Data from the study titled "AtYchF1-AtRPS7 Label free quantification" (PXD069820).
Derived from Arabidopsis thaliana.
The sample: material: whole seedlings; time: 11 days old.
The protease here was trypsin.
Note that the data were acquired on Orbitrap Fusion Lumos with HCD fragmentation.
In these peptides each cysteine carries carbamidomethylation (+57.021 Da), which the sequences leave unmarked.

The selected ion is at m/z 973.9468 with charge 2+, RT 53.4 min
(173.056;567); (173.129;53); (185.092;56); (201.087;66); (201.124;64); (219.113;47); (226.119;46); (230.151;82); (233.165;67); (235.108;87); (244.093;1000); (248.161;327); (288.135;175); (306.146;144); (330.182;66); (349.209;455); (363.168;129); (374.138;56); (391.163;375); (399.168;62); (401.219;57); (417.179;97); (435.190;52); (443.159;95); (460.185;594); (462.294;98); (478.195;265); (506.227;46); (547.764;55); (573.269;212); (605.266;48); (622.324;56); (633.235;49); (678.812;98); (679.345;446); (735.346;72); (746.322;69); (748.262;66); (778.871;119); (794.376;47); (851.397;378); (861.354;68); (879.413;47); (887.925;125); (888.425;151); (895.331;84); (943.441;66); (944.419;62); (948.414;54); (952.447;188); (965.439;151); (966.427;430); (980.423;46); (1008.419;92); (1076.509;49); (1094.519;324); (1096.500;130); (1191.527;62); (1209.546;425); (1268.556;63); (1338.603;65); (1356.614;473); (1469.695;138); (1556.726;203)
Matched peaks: 173.056 b1 | 173.129 int(SL-CO) | 201.124 int(SL) | 219.113 int(AF) | 230.151 y2-H2O | 235.108 int(FS) | 244.093 b2 | 248.161 y2 | 288.135 int(AFS-H2O) | 306.146 int(AFS) | 349.209 y3 | 363.168 a3 | 391.163 b3 | 460.185 b4-H2O | 462.294 y4 | 478.195 b4 | 506.227 int(FDKD) | 547.764 y10^2 | 573.269 b5-H2O | 622.324 y5 | 678.812 y12^2 | 679.345 y6 | 735.346 y13^2 | 778.871 y14^2 | 794.376 y7 | 851.397 y8 | 879.413 y16-NH3^2 | 887.925 y16^2 | 888.425 y16^2+i | 948.414 y9-H2O | 965.439 prec-NH3^2 | 966.427 y9 | 1076.509 y10-H2O | 1094.519 y10 | 1096.500 b9 | 1191.527 y11-H2O | 1209.546 y11 | 1268.556 b11 | 1338.603 y12-H2O | 1356.614 y12 | 1469.695 y13 | 1556.726 y14
Suggested sequence: (carb)-EAFSLFDKDGDGCITTK (prob. 90%)
Mods: carbamylation on the N-terminus
Molecular formula: C83H127N21O31S
Error: +3.2 ppm
Intensity explained: 85%
Bond coverage: 15 of 16
Residues whose order the peaks leave open: T16-K17